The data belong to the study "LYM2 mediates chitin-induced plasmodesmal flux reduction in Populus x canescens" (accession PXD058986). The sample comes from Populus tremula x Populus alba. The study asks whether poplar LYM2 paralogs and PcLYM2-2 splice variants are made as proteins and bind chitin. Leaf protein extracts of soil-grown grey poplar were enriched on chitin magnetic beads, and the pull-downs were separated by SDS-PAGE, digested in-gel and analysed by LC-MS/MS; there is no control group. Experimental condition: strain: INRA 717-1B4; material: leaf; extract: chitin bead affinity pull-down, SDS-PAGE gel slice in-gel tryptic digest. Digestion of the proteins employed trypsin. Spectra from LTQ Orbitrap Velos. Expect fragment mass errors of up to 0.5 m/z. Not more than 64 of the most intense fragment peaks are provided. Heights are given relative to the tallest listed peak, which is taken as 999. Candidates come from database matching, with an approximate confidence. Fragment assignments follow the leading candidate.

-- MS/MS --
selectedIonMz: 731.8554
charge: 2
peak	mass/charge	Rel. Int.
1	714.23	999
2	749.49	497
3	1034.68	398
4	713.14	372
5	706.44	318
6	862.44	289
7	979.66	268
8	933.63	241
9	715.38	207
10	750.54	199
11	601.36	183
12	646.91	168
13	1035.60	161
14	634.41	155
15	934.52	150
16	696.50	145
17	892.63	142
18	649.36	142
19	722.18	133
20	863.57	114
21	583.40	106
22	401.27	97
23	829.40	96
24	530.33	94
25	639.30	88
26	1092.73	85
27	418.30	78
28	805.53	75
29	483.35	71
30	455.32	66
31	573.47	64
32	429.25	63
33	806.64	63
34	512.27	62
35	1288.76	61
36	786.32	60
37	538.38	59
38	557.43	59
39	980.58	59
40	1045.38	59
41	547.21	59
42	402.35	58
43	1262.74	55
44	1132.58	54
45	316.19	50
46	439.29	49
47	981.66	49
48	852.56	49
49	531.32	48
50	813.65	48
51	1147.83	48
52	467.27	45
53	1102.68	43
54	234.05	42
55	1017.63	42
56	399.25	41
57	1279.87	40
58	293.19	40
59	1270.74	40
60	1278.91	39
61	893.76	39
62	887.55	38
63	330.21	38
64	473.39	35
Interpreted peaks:
ion	m/z
b3	316.19
a4 or y4-NH3	401.27
y4	418.30
b4	429.25
y9++	467.27
b5-H2O	512.27
b5	530.33
y5	547.21
a6	573.47
b6-H2O	583.40
b6	601.36
y6	634.41
b7-H2O or y13++	696.50
b7	714.23
b7 M+1	715.38
y7	749.49
y7 M+1	750.54
b8	829.40
y8	862.44
y8 M+1	863.57
y9	933.63
y9 M+1	934.52
y10	1034.68
y10 M+1	1035.60
b10	1045.38
b11	1132.58
y11	1147.83
y12	1262.74
b13-H2O	1270.74
b13	1288.76
Best candidate: AEDITAIDSESGVR, confident, 99%
Chemical formula: C59H99N17O26
Calculated monoisotopic mass: 1461.6947 Da
Precursor error: +1.0 ppm
Bonds covered: 11 of 13
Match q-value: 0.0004
Measured neutral mass: 1461.696 Da
Residues the ladder does not order: A1-E2, G12-V13